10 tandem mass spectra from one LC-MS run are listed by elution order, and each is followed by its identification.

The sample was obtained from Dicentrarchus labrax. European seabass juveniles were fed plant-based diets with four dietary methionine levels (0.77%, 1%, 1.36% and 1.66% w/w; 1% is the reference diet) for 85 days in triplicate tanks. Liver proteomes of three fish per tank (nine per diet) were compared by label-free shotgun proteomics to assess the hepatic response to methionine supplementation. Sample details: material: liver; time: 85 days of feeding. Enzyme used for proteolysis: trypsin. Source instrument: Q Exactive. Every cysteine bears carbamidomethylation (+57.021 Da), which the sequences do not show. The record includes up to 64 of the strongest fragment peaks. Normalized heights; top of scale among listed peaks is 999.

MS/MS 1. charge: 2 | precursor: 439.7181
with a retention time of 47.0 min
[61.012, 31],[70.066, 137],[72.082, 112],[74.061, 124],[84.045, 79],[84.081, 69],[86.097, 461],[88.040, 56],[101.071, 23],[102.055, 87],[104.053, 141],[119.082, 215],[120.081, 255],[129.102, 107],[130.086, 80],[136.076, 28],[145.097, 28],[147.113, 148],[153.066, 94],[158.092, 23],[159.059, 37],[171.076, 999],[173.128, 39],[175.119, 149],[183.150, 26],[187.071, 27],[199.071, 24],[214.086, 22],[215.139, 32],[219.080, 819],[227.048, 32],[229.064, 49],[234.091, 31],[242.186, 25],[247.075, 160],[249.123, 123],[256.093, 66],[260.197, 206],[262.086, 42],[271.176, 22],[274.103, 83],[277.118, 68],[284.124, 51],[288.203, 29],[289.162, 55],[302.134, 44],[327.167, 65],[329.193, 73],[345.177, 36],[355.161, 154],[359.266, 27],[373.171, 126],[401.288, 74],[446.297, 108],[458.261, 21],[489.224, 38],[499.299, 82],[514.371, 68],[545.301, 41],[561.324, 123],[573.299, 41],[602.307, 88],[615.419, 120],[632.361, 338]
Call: DMADSVIK - secure, 99%
Monoisotopic mass: 877.4215 Da
Fragment assignments:
219.080 a2
86.097 imm(L/I)
632.361 y6
260.197 y2
247.075 b2
147.113 y1
104.053 imm(M)
373.171 internal ADSV
561.324 y5
72.082 imm(V)
446.297 y4
129.102 y1-H2O
274.103 internal ADS
130.086 y1-NH3
84.081 imm(K-NH3)
256.093 internal ADS-H2O
88.040 a1
284.124 internal DSV-H2O
229.064 b2-H2O
302.134 internal DSV
215.139 y4-NH3++
359.266 y3
242.186 y2-H2O

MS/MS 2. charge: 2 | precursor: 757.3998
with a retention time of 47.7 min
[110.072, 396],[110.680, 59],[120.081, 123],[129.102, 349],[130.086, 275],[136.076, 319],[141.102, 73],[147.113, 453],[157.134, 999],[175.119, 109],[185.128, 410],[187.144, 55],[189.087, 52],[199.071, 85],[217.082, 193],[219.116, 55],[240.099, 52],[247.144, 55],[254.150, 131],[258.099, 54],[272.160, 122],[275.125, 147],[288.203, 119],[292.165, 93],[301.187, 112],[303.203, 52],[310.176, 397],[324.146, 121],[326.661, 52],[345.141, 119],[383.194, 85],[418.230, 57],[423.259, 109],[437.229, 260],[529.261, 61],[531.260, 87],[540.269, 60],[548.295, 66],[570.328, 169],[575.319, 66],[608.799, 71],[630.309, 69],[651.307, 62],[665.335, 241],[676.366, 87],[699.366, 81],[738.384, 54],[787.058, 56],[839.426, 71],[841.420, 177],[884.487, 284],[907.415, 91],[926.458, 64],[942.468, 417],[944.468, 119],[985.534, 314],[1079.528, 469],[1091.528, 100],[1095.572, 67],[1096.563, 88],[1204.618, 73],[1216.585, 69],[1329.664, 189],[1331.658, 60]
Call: AISEQTGKEFLYK - secure, 99%
Monoisotopic mass: 1512.7824 Da
Fragment assignments:
157.134 a2
147.113 y1
185.128 b2
310.176 y2
129.102 y1-H2O
136.076 imm(Y)
985.534 y8
884.487 y7
130.086 y1-NH3
665.335 y11++
217.082 internal SE
1329.664 y11
570.328 y4
254.150 b3-H2O
120.081 imm(F)
272.160 b3
345.141 internal SEQ
944.468 b9
423.259 y3
1091.528 b10
292.165 y2-H2O
1096.563 y9-NH3
199.071 internal SE-H2O
383.194 b4-H2O
699.366 y5
1204.618 b11
630.309 b6
548.295 y9-H2O++
926.458 b9-H2O
529.261 b5
189.087 internal SE-CO

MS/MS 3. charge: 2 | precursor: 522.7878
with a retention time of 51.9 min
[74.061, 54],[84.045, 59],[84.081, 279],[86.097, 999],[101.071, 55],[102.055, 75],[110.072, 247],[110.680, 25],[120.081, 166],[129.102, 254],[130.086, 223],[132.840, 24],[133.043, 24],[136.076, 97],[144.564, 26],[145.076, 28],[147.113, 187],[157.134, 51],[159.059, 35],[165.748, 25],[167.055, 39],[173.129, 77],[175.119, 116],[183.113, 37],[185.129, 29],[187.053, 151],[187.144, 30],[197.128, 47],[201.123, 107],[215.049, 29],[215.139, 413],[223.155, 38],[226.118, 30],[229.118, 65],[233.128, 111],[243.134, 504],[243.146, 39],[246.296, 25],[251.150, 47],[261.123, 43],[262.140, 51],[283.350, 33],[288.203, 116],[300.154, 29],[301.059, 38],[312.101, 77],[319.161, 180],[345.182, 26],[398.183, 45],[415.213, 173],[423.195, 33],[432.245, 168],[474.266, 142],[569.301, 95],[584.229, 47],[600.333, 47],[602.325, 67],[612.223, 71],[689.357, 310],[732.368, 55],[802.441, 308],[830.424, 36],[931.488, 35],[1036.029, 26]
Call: LELSQGELR - secure, 99%
Monoisotopic mass: 1043.5611 Da
Protein's organism: Dicentrarchus labrax
Fragment assignments:
86.097 imm(L/I)
243.134 b2
215.139 a2
689.357 y6
802.441 y7
474.266 y4
288.203 y2
175.119 y1
201.123 internal LS
173.129 internal LS-CO
102.055 imm(E)
602.325 y5
84.045 imm(E-H2O)
101.071 imm(Q)
183.113 internal LS-H2O
931.488 y8
300.154 internal GEL
345.182 y6++

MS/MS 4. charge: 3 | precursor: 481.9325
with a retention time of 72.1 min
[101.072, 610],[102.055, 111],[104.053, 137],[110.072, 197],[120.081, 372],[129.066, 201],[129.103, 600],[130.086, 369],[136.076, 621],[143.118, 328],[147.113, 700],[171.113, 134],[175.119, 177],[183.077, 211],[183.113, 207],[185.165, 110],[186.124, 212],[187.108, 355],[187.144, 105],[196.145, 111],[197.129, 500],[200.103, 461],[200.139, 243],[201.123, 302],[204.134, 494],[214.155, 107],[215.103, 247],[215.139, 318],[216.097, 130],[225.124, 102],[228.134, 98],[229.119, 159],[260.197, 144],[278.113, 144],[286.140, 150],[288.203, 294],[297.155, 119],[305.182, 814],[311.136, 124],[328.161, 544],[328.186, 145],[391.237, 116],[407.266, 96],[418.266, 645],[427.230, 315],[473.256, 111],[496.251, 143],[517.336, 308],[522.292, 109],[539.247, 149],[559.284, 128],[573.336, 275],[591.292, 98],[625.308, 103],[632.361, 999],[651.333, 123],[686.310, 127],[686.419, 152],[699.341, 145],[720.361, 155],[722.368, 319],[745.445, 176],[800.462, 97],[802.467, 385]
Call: AQQVSQGLDVLTGK - secure, 99%
Monoisotopic mass: 1442.7729 Da
Fragment assignments:
632.361 y6
305.182 y3
147.113 y1
418.266 y4
101.072 imm(Q)
129.103 y1-H2O
328.161 b3
197.129 internal LT-H2O
204.134 y2
200.103 b2
802.467 y8
130.086 y1-NH3
187.108 y2-NH3
143.118 internal GL-CO
215.139 internal LT
427.230 b4
517.336 y5
201.123 y4-NH3++
215.103 internal DV
200.139 internal QV-CO
186.124 y2-H2O
183.077 b2-NH3
745.445 y7
229.119 internal LD
286.140 internal GLD
328.186 internal LDV
699.341 b7
496.251 b5-H2O
171.113 internal GL
216.097 internal SQ
311.136 b3-NH3
187.144 internal LT-CO
228.134 internal QV

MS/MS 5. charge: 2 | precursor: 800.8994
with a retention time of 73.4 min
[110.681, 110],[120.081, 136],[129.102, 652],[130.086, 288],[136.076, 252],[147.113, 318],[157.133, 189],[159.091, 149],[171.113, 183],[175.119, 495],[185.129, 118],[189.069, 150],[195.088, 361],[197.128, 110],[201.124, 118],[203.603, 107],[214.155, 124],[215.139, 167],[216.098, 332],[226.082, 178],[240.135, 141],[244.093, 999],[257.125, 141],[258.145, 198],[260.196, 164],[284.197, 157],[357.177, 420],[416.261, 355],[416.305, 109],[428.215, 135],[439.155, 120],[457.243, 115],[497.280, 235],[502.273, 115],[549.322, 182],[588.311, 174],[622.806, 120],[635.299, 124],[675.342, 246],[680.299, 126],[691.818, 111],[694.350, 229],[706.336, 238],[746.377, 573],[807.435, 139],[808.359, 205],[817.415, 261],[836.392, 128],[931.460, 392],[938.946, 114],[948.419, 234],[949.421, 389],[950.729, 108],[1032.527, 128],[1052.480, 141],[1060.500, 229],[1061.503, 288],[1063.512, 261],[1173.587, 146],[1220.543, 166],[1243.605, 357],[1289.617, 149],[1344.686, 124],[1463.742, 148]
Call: ALQDLENAASGDAAVR - secure, 99%
Monoisotopic mass: 1599.7853 Da
Protein's organism: Dicentrarchus labrax
Fragment assignments:
244.093 internal GDA
746.377 y8
175.119 y1
357.177 internal LQD
931.460 y10
416.261 y4
216.098 internal ASG
1061.503 y11 13C
817.415 y9
675.342 y7
1060.500 y11
157.133 a2
588.311 y6
1173.587 y12
257.125 internal NAA
428.215 b4
185.129 b2

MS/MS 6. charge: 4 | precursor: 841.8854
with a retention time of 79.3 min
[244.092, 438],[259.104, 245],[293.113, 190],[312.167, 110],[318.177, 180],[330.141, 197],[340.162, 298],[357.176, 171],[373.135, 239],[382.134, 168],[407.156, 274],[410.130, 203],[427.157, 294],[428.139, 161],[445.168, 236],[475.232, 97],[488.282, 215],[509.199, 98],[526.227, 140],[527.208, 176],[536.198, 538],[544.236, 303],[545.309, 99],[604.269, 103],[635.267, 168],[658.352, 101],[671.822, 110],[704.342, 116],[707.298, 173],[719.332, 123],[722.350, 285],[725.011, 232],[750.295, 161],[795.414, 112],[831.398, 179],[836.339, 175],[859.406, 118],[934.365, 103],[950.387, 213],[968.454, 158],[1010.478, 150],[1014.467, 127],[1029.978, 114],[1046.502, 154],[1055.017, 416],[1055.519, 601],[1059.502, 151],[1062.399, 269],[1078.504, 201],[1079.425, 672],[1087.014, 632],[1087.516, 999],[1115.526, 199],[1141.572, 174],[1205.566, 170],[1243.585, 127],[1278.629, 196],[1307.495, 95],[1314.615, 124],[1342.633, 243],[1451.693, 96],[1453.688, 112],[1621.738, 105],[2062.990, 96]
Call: SGNADVYENEIPGGQYTNLHFQAHSM[+15.9949]GLGNK - secure, 99%
Monoisotopic mass: 3363.5215 Da
Protein's organism: Dicentrarchus labrax
Fragment assignments:
1087.516 y20++ 13C
1079.425 b10
1087.014 y20++
1055.519 y20-CH4SO++ 13C
536.198 internal YENE
244.092 internal EN
1055.017 y20-CH4SO++
544.236 b6
340.162 internal PGGQ
427.157 b5-H2O
722.350 y7
407.156 internal YEN
1062.399 b10-NH3
259.104 b3
1342.633 y12
373.135 internal ENE
445.168 b5
725.011 y20+++
488.282 y5
950.387 b9
1078.504 y20-NH3++
330.141 b4
1278.629 y12-CH4SO
293.113 internal YE
318.177 y3
527.208 b6-NH3
836.339 b8
1141.572 y11-CH4SO
707.298 b7
357.176 internal NEI
1205.566 y11
428.139 b5-NH3
526.227 b6-H2O
859.406 y8
704.342 y7-H2O
1029.978 y19-NH3++
795.414 y8-CH4SO
671.822 y12++
604.269 internal PGGQYT
658.352 y7-CH4SO
1451.693 y26-H2O++

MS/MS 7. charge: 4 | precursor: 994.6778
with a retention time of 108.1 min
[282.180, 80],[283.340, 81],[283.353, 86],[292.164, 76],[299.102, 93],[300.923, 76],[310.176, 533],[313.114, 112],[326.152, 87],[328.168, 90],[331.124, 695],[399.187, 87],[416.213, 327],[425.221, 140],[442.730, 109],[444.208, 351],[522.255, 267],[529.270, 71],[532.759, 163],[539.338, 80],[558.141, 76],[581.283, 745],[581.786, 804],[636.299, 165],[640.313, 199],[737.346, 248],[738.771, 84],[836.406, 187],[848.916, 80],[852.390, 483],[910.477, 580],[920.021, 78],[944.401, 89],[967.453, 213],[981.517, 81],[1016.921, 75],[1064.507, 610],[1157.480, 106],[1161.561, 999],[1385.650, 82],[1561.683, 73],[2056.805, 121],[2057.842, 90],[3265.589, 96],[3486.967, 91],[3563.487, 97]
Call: SENIPDPDAKKPDDWDDEMDGEWEPPMVTNPDYK - probable, 90%
Monoisotopic mass: 3974.6775 Da
Protein's organism: Dicentrarchus labrax
Fragment assignments:
1161.561 y10
581.786 y10++ 13C
581.283 y10++
331.124 b3
1064.507 y9
310.176 y2
444.208 b4
416.213 a4
522.255 y4
737.346 y6
967.453 y8
640.313 internal PPMVTN
836.406 y7
636.299 y5
532.759 y9++
425.221 internal PPMV
313.114 b3-H2O
1157.480 b20++
328.168 internal PMV
326.152 internal PPM
292.164 y2-H2O

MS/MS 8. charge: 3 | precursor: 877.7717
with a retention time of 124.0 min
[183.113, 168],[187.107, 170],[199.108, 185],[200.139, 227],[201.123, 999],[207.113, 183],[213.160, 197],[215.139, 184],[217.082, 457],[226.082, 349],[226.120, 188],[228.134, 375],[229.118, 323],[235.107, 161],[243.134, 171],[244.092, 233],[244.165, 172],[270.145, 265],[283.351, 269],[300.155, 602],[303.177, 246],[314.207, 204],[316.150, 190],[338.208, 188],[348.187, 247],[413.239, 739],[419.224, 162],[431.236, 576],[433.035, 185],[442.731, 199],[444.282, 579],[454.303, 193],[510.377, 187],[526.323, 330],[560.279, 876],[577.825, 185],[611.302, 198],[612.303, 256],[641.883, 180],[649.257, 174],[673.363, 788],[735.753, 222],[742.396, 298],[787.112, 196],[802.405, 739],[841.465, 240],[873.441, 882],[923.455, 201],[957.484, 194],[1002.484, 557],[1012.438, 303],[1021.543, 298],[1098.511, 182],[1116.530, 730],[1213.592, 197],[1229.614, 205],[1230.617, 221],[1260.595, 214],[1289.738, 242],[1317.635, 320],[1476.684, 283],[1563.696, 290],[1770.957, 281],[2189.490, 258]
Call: AVELLSEVVQSCSLNEAEIEQQR - secure, 99%
Monoisotopic mass: 2630.2858 Da
Fragment assignments:
201.123 internal LS
873.441 y7
560.279 y4
673.363 y5
802.405 y6
413.239 b4
1116.530 y9
300.155 b3
431.236 y3
1002.484 y8
217.082 internal SE
228.134 internal VQ
226.082 internal NE-H2O
526.323 b5
229.118 internal VE
742.396 b7
1563.696 y13
1476.684 y12
303.177 y2
841.465 b8
244.092 internal NE
200.139 internal VQ-CO
1230.617 y10 13C
1229.614 y10
314.207 internal LLS
316.150 internal SEV
215.139 internal EL-CO
1098.511 y9-H2O
243.134 internal EL
183.113 internal LS-H2O

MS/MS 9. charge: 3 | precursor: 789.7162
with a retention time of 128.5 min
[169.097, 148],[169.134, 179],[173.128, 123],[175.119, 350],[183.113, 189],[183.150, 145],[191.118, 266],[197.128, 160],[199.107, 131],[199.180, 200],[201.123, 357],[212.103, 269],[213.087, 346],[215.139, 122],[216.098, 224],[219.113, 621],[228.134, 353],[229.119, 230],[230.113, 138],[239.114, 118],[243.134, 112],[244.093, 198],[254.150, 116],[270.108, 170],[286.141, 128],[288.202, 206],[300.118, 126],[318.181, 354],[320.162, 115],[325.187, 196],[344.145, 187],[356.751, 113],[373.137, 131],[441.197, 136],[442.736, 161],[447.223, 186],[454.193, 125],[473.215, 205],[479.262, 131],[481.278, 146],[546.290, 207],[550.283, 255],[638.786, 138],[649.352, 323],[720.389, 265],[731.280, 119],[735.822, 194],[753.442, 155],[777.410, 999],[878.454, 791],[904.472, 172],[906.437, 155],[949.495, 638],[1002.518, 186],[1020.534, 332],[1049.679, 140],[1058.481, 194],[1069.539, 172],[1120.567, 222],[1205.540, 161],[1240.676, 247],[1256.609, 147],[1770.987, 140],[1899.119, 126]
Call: AFVEVNEEGTEAAAATGAVMMLR - secure, 99%
Monoisotopic mass: 2366.1246 Da
Fragment assignments:
777.410 y7
878.454 y8
949.495 y9
219.113 b2
201.123 internal VE-CO
318.181 b3
228.134 internal GAV
175.119 y1
1020.534 y10
649.352 y5
212.103 internal ATG-H2O
191.118 a2
720.389 y6
550.283 y4
229.119 internal VE
216.098 internal NE-CO
546.290 b5
288.202 y2
244.093 internal NE
1058.481 b10-H2O
447.223 b4
1002.518 y10-H2O
1205.540 b11
230.113 internal ATG
373.137 internal NEE

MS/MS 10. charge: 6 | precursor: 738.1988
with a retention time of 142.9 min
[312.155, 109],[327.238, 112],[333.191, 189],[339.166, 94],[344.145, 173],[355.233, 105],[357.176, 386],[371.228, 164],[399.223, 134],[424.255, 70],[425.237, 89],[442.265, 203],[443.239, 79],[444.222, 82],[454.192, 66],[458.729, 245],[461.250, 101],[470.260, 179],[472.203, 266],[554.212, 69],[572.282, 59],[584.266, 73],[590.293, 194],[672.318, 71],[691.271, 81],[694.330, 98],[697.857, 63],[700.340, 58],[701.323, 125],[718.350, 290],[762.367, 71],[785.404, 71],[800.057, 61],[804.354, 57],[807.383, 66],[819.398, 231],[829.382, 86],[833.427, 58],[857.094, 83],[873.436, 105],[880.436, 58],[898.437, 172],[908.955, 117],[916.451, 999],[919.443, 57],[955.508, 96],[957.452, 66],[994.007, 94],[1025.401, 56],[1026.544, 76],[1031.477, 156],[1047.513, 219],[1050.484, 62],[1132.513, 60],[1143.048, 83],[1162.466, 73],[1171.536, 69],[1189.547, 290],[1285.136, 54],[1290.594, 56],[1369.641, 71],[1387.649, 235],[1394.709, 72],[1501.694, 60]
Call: GLDLAGLLDDLEKAPEHSIFVLHACAHNPTGTDPTQEQWK - probable, 90%
Monoisotopic mass: 4423.1543 Da
Fragment assignments:
916.451 y7
357.176 internal DLAG
718.350 y5
1189.547 y10
472.203 internal PTGTD
458.729 y7++
1387.649 y12
819.398 y6
442.265 a5
590.293 y4
333.191 y2
470.260 b5
344.145 internal LDD
898.437 y7-H2O
371.228 a4
1031.477 y8
399.223 b4
701.323 y5-NH3
355.233 internal LAGL
461.250 y3
694.330 y12++
444.222 y3-NH3
443.239 y3-H2O
584.266 internal PTQEQ
1369.641 y12-H2O
1171.536 y10-H2O
1501.694 y13
572.282 y4-H2O
700.340 y5-H2O
1290.594 y11